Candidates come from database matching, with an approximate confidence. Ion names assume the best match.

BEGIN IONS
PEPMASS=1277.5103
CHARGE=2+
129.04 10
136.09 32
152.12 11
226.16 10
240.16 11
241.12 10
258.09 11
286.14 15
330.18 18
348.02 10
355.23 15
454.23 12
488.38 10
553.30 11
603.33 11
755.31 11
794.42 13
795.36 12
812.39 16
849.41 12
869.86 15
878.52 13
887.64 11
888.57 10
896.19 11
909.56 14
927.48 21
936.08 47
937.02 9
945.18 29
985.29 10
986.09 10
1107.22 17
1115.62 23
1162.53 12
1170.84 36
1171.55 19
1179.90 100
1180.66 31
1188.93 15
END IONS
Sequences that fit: unknown

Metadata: The sample originates from Mus musculus. The experiment used Orbitrap Fusion Lumos as its mass spectrometer. Fragment masses are of low resolution, good to about 0.5 m/z.